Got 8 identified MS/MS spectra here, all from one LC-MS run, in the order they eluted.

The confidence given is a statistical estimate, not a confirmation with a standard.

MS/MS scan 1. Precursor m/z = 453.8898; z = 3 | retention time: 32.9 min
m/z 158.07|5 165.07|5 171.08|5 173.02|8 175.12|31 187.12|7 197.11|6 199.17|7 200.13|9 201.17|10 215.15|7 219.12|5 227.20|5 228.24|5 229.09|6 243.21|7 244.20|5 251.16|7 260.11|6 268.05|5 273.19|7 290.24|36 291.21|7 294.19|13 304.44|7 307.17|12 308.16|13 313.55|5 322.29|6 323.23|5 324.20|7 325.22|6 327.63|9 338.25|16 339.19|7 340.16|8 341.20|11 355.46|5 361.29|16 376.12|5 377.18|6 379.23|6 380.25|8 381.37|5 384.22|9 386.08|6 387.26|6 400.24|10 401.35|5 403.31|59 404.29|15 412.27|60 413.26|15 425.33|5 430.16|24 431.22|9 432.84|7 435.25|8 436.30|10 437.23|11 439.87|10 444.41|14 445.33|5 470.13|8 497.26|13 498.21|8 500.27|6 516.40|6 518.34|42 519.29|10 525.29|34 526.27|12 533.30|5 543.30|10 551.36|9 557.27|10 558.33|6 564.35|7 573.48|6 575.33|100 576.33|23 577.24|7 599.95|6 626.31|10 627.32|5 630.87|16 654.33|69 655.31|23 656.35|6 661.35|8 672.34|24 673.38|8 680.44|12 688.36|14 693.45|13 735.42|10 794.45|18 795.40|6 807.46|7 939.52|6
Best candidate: EYHIELGDLDR (99%)
Peak labels: y(1) = 175.12, y(2)-17 = 273.19, y(2) = 290.24, b(6)-18(2+) = 384.22, y(3) = 403.31, y(3) 13C = 404.29, b(3)-18 = 412.27, b(3)-18 13C = 413.26, b(3) = 430.16, b(3) 13C = 431.22, y(4)-18 = 500.27, y(4) = 518.34, y(4) 13C = 519.29, b(4)-18 or y(9)-18(2+) = 525.29, b(4) = 543.30, y(5)-18 = 557.27, y(5) = 575.33, y(5) 13C = 576.33, b(5)-18 = 654.33, b(5)-18 13C = 655.31, b(5) = 672.34, b(5) 13C = 673.38, y(6) = 688.36

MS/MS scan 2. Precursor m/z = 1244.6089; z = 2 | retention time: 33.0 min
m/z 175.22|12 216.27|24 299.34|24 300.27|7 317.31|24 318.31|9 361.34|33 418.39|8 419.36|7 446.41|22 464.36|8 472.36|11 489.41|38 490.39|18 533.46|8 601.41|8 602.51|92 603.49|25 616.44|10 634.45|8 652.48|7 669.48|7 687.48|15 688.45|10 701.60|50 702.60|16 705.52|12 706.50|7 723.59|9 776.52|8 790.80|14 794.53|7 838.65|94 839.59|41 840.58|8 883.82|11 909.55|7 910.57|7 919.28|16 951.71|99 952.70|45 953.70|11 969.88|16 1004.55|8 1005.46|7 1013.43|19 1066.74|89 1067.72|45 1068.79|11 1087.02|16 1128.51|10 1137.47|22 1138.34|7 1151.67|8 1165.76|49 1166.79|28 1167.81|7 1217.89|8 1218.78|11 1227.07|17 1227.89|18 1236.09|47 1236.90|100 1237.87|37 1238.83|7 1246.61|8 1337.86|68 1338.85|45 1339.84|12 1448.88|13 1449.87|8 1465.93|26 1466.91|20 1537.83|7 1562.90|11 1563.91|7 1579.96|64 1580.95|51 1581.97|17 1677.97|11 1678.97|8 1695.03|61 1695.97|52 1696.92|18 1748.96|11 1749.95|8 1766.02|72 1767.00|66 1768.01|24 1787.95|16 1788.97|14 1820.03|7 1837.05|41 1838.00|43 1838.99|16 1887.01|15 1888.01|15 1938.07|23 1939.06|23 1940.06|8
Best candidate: SQTFSTAADNQTAVDIHVLQGER (99%)
Peak labels: y(1) = 175.22, b(2) = 216.27, b(3)-18 = 299.34, b(3) = 317.31, y(3) = 361.34, b(4)-18 = 446.41, b(4) = 464.36, y(4)-17 = 472.36, y(4) = 489.41, b(5)-18 = 533.46, y(5) = 602.51, y(5) 13C = 603.49, b(6)-18 = 634.45, b(6) = 652.48, y(12)(2+) = 669.48, y(6) = 701.60, y(6) 13C = 702.60, b(7)-18 = 705.52, b(7) = 723.59, b(8)-18 = 776.52, y(14)(2+) = 790.80, b(8) = 794.53, y(7) = 838.65, y(7) 13C = 839.59, y(16)(2+) = 883.82, b(9) = 909.55, y(17)(2+) = 919.28, y(8) = 951.71, y(8) 13C = 952.70, y(18)(2+) = 969.88, y(19)(2+) = 1013.43, y(9) = 1066.74, y(9) 13C = 1067.72, y(20)(2+) = 1087.02, y(21)(2+) = 1137.47, b(11) = 1151.67, y(10) = 1165.76, y(10) 13C = 1166.79, y(11)-18 = 1218.78, parent-18(2+) = 1236.09, y(11) = 1236.90, y(11) 13C = 1237.87, y(12) = 1337.86, y(12) 13C = 1338.85, y(13)-17 = 1448.88, y(13)-17 13C = 1449.87, y(13) = 1465.93, y(13) 13C = 1466.91, b(15) = 1537.83, y(14)-17 = 1562.90, y(14)-17 13C = 1563.91, y(14) = 1579.96, y(14) 13C = 1580.95, y(15)-17 = 1677.97, y(15)-17 13C = 1678.97, y(15) = 1695.03, y(15) 13C = 1695.97, y(16)-17 = 1748.96, y(16)-17 13C = 1749.95, y(16) = 1766.02, y(16) 13C = 1767.00, b(17) = 1787.95, b(17) 13C = 1788.97, y(17)-17 = 1820.03, y(17) = 1837.05, y(17) 13C = 1838.00, b(18) = 1887.01, b(18) 13C = 1888.01, y(18) = 1938.07, y(18) 13C = 1939.06

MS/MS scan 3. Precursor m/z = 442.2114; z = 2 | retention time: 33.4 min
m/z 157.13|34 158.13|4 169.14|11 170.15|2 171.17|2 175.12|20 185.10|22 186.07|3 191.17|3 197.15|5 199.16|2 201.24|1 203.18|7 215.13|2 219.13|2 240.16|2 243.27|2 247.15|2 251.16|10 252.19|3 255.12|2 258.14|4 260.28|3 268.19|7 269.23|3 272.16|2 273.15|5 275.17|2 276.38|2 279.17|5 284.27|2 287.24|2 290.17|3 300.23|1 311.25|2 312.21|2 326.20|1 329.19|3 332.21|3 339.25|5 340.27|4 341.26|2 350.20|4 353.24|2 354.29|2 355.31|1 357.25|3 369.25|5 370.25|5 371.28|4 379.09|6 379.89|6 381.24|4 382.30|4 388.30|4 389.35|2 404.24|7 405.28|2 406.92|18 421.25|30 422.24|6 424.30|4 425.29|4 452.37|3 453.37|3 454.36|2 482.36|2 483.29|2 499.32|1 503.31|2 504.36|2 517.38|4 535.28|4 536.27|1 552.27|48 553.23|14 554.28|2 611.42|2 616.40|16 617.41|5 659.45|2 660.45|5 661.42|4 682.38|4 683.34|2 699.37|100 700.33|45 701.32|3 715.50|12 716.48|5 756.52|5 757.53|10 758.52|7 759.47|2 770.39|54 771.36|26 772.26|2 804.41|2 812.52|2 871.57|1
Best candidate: LAFMMDR (99%)
Peak labels: a(2) = 157.13, y(1) = 175.12, b(2) = 185.10, y(2)-17 = 273.15, y(2) = 290.17, b(3) = 332.21, y(3)-17 = 404.24, y(3)-17 13C = 405.28, y(3) = 421.25, y(3) 13C = 422.24, y(4)-17 = 535.28, y(4)-17 13C = 536.27, y(4) = 552.27, y(4) 13C = 553.23, y(5) = 699.37, y(5) 13C = 700.33, y(6) = 770.39, y(6) 13C = 771.36

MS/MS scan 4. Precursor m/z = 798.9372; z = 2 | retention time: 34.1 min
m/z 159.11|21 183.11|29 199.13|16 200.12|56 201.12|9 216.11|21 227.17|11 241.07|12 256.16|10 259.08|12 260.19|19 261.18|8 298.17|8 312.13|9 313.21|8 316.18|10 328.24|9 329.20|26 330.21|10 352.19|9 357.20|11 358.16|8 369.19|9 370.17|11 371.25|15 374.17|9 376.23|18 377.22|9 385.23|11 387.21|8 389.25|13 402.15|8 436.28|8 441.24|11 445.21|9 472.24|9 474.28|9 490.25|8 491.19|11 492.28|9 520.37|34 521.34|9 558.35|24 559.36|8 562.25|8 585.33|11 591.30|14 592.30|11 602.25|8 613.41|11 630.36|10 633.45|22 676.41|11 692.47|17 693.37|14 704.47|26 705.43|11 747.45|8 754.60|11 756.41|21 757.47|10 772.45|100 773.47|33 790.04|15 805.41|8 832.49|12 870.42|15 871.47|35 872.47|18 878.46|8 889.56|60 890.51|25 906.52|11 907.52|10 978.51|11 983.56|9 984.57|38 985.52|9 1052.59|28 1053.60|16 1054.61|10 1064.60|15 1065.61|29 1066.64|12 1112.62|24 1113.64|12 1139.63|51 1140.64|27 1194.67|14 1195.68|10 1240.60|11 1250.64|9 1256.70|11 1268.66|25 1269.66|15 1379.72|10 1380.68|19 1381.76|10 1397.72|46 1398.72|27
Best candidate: GVVTQQLVPLADGSGR (99%)
Peak labels: b(3) = 256.16, a(4) = 329.20, b(4) = 357.20, y(4) = 376.23, y(9)(2+) = 436.28, y(5) = 491.19, y(6) = 562.25, a(6) = 585.33, b(6) = 613.41, y(8) = 772.45, y(8) 13C = 773.47, parent-18(2+) = 790.04, y(9) = 871.47, y(9) 13C = 872.47, y(10) = 984.57, y(10) 13C = 985.52, y(11) = 1112.62, y(11) 13C = 1113.64, y(12) = 1240.60

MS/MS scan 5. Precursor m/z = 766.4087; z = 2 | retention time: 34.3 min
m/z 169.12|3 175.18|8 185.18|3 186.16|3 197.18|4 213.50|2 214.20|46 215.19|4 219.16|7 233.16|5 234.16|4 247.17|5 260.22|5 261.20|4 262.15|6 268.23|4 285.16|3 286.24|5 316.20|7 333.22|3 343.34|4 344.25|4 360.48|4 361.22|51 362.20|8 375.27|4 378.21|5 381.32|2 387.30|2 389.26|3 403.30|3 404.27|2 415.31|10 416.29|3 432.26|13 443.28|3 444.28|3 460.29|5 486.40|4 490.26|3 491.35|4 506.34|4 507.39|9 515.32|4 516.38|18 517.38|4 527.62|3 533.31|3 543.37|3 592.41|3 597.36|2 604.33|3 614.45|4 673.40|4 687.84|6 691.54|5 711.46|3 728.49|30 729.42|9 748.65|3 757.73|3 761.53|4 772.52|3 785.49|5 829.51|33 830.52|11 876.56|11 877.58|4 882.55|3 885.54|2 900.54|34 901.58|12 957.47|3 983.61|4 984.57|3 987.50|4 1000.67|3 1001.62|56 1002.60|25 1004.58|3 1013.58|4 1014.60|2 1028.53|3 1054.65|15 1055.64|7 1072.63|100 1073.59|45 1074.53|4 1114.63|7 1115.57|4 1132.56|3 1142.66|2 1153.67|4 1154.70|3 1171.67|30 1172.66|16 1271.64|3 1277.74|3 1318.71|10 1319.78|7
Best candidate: VNFVATATPDIVER (99%)
Peak labels: y(1) = 175.18, b(2)-17 = 197.18, b(2) = 214.20, y(2)-18 = 286.24, a(3) = 333.22, b(3) = 361.22, b(3) 13C = 362.20, y(3) = 403.30, y(7)(2+) = 415.31, a(4) = 432.26, b(4)-17 = 443.28, b(4) = 460.29, y(4) = 516.38, y(4) 13C = 517.38, a(6) = 604.33, y(6)-17 = 711.46, y(6) = 728.49, y(6) 13C = 729.42, y(7) = 829.51, y(7) 13C = 830.52, y(8)-18 = 882.55, y(8) = 900.54, b(9) = 901.58, y(9)-18 = 983.61, y(9) = 1001.62, y(9) 13C = 1002.60, y(10)-18 = 1054.65, y(10) = 1072.63, y(10) 13C = 1073.59, y(11)-18 = 1153.67, y(11) = 1171.67, y(11) 13C = 1172.66, y(12) = 1318.71, y(12) 13C = 1319.78

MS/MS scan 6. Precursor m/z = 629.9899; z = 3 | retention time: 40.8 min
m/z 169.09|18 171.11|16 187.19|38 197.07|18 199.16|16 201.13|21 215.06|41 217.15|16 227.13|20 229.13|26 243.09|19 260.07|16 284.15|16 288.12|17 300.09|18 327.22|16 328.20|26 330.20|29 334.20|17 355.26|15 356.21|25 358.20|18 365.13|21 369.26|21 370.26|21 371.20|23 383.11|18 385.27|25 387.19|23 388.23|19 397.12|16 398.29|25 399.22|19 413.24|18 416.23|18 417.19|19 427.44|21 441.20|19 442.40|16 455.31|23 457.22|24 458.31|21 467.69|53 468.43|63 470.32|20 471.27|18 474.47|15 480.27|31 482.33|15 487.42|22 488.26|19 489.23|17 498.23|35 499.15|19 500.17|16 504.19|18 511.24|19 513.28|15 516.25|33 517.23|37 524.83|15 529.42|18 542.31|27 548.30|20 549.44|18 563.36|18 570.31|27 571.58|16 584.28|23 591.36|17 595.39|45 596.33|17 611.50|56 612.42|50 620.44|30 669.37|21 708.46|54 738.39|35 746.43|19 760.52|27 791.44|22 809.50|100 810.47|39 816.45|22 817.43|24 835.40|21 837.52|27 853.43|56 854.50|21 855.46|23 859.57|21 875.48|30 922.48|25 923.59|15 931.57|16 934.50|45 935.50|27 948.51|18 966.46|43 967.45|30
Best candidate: TPEELPEGLITIDDFAK (99%)
Peak labels: b(2) = 199.16, y(2)-17 = 201.13, b(3) = 328.20, b(8)(2+) = 427.44, b(4) = 457.22, y(4) = 480.27, b(5) = 570.31, y(5) = 595.39, y(5) 13C = 596.33, y(11)(2+) = 611.50, y(6) = 708.46, y(7)-18 = 791.44, y(7) = 809.50, y(7) 13C = 810.47, b(8) = 853.43, b(8) 13C = 854.50, y(8) = 922.48, y(8) 13C = 923.59, b(9) = 966.46, b(9) 13C = 967.45

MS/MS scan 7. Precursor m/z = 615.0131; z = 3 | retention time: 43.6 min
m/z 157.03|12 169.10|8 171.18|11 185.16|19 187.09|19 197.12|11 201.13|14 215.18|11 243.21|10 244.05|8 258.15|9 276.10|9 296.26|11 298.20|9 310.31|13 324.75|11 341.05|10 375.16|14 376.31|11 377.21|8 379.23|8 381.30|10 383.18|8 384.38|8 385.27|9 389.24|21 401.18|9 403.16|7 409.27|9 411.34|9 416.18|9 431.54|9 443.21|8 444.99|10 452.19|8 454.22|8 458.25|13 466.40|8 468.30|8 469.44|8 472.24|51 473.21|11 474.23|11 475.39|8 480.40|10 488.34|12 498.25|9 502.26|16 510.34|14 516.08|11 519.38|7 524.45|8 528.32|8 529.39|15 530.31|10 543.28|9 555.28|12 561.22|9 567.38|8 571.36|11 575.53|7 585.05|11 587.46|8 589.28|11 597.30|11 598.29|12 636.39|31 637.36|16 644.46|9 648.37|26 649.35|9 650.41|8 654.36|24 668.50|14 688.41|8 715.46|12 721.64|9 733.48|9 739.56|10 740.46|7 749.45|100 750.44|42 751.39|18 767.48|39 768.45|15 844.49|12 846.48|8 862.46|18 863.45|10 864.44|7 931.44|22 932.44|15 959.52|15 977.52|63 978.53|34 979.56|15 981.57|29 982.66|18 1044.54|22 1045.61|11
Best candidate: VPVITGSLVDLTC(cam)VLEK (99%)
Peak labels: a(2) = 169.10, b(2) = 197.12, y(2)-18 = 258.15, y(2) = 276.10, b(3) = 296.26, a(4) = 381.30, y(3) = 389.24, b(4) = 409.27, y(4) = 488.34, b(5) = 510.34, b(6) = 567.38, b(7)-18 = 636.39, b(7)-18 13C = 637.36, y(5) = 648.37, y(5) 13C = 649.35, b(7) = 654.36, y(6) = 749.45, y(6) 13C = 750.44, b(8) = 767.48, b(8) 13C = 768.45, y(7)-18 = 844.49, y(7) = 862.46, y(7) 13C = 863.45, y(8) = 977.52, y(8) 13C = 978.53, b(10) = 981.57, b(10) 13C = 982.66

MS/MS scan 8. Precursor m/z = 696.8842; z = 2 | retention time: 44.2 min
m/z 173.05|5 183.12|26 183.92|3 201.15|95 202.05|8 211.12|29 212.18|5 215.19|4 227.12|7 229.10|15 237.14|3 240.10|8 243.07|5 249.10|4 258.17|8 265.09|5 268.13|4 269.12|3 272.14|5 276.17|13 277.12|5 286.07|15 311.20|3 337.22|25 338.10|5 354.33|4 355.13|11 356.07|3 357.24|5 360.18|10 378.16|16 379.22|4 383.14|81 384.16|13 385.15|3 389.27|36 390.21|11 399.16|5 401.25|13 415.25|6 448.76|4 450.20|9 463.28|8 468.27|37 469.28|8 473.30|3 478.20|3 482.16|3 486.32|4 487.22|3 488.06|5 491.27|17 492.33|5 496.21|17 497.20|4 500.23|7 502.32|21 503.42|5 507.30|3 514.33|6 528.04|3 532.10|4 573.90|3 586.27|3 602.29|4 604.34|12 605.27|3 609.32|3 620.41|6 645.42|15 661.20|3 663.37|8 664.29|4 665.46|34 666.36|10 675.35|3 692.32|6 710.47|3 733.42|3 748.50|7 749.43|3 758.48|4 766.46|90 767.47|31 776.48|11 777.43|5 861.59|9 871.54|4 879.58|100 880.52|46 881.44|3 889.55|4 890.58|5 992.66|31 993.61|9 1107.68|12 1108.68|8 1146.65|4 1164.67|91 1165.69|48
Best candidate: EVGDILTYILEK (99%)
Peak labels: a(2) = 201.15, b(2)-18 = 211.12, b(2) = 229.10, b(3)-18 = 268.13, y(2) = 276.17, b(3) = 286.07, b(4)-18 = 383.14, b(4)-18 13C = 384.16, y(3) = 389.27, y(3) 13C = 390.21, b(4) = 401.25, a(5) = 486.32, b(5)-18 = 496.21, b(5)-18 13C = 497.20, y(4) = 502.32, y(4) 13C = 503.42, b(5) = 514.33, b(6)-18 = 609.32, y(5) = 665.46, y(5) 13C = 666.36, b(7)-18 = 710.47, y(6)-18 = 748.50, y(6) = 766.46, y(6) 13C = 767.47, y(7)-18 = 861.59, y(7) = 879.58, y(7) 13C = 880.52, y(8) = 992.66, y(8) 13C = 993.61, y(9) = 1107.68, y(9) 13C = 1108.68, y(10)-18 = 1146.65, y(10) = 1164.67, y(10) 13C = 1165.69

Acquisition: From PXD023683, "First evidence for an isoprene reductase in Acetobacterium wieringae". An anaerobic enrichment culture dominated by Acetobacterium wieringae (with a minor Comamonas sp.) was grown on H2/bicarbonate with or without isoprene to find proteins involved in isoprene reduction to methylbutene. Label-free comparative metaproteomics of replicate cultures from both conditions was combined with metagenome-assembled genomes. Sample conditions: organism: enrichment culture (Acetobacterium wieringae and Comamonas sp.); material: cells; medium: H2/bicarbonate minimal medium; treatment: isoprene; time: 10 days. Cleavage enzyme: trypsin. The instrument was Orbitrap Fusion Lumos, and the fragmentation method was HCD. Fragments were measured at unit resolution, so match them within 0.5 m/z.